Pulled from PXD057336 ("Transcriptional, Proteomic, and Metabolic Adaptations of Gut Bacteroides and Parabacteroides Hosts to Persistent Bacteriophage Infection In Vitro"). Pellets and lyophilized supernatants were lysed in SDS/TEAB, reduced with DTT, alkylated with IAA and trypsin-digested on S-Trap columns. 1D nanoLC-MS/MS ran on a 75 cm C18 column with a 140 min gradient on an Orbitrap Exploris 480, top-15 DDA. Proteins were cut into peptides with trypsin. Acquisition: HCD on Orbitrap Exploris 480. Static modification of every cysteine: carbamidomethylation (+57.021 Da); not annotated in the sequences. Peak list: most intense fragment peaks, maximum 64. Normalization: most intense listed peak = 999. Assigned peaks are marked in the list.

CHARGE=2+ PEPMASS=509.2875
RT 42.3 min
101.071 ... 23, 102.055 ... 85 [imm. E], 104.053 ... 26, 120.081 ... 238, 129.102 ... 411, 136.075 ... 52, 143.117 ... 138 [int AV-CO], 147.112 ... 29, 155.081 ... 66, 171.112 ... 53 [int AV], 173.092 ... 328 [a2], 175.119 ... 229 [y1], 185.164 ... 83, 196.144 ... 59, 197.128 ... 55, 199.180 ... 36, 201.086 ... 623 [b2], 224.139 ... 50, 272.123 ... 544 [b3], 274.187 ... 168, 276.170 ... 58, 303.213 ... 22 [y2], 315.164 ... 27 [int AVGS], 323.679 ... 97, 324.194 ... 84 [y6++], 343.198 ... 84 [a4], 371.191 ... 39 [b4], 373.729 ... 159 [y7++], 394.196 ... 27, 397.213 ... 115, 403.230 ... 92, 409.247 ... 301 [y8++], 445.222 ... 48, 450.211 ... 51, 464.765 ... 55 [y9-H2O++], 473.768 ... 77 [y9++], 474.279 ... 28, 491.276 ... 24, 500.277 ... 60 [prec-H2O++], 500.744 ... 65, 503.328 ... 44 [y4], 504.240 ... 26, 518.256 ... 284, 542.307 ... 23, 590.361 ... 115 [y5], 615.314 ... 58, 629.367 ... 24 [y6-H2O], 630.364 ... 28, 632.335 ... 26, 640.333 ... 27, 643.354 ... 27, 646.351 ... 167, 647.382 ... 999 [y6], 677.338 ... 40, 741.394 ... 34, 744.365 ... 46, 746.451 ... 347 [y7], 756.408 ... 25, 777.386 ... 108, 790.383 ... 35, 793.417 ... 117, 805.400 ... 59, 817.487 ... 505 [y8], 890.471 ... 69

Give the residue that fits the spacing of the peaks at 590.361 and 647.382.
Gap 57.021: glycine (G), residue mass 57.021.

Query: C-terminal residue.
Arginine, symbol R.

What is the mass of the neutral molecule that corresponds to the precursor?
From (m/z − 1.00728) × 2 we get 1016.560 Da.

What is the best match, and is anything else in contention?
AEAVGSTVKR (99%)

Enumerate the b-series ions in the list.
b2, b3 and b4.

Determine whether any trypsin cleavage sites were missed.
Cleavage did not occur after K9; the total is 1.